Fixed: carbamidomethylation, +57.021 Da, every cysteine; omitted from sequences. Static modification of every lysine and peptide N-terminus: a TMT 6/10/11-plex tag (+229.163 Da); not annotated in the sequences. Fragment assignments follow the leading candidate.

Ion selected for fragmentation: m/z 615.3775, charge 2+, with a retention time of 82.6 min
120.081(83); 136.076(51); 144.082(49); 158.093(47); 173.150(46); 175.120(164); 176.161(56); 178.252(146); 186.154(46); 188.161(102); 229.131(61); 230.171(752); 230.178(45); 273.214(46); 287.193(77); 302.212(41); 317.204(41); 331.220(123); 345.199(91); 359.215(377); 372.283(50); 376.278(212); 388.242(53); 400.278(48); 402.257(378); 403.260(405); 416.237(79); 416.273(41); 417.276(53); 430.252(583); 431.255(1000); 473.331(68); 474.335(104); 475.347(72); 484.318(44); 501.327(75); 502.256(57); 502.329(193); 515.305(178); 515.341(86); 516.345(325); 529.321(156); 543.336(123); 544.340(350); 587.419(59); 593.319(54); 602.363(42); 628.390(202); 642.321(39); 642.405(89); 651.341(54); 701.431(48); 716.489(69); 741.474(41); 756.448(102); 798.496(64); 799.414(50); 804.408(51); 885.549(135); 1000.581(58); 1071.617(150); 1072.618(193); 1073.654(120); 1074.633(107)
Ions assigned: 158.093 (y_1-NH3+) | 175.120 (y_1+) | 229.131 (y_2-NH3+) | 230.171 (whole tag) | 317.204 (a_1+) | 345.199 (b_1+) | 388.242 (a_2+) | 416.237 (b_2+) | 501.327 (a_3+) | 529.321 (b_3+) | 602.363 (y_6+) | 628.390 (b_4+) | 701.431 (y_7+) | 741.474 (b_5+) | 798.496 (b_6+) | 885.549 (y_9+)
Sequence: DALVLGSVAR
Probability correct: 90%
Mods: only the fixed ones
Calculated mass: 1228.7342 Da
Precursor error: +5.1 ppm
Matched intensity: 23%
Bond coverage: 7 of 9
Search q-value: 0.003
Protein match: Glycosyl transferase group 1 (Dhaf_4759, B8FZ02)
Residues: 197-206
Protein's organism: Desulfitobacterium hafniense
Order not shown by the fragments: S7-A9

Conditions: Species sampled: Desulfitobacterium hafniense DCB-2. The sample: strain: DCB-2; material: cells; extract: OFF-Gel peptide fraction; fraction: 07. Protease for the digest: trypsin. Spectra were recorded on Orbitrap Fusion Lumos using HCD fragmentation.